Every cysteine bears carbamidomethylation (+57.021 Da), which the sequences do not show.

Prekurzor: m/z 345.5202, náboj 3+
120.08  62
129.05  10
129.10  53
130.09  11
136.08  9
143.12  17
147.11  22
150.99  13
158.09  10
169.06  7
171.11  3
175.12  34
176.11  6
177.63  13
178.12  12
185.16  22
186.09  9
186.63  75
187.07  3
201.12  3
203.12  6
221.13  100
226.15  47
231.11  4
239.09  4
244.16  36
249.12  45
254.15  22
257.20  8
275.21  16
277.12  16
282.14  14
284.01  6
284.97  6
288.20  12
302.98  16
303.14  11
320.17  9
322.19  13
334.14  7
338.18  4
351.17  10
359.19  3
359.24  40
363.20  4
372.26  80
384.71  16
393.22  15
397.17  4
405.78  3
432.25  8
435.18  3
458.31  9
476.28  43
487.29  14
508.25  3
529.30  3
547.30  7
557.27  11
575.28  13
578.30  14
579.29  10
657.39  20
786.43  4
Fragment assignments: 120.08 imm(F), 129.10 y1-H2O, 130.09 y1-NH3, 143.12 int(GI-CO), 147.11 y1, 169.06 int(EG-H2O), 171.11 int(GI), 178.12 y3-NH3++, 186.63 y3++, 187.07 int(EG), 221.13 a2, 226.15 int(PK), 231.11 b2-H2O, 249.12 b2, 257.20 y2-H2O, 275.21 y2, 277.12 int(FE), 334.14 int(FEG), 372.26 y3, 384.71 y7-H2O++, 435.18 b4, 487.29 y4, 657.39 y6, 786.43 y7
Assignment: TFEGIDPKK
Confidence: high, 99%
Other contenders: nothing close
Mass error: -5.4 ppm
Share of listed intensity explained: 57%
Protein: Rab GDP dissociation inhibitor beta (GDI2, P50395)
Protein's organism: Homo sapiens
Precursor neutral mass: 1033.539 Da
Order taken from the database: T1-F2

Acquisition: Biological source: Homo sapiens. Protein digestion was performed with trypsin. MS2 fragmentation method: HCD.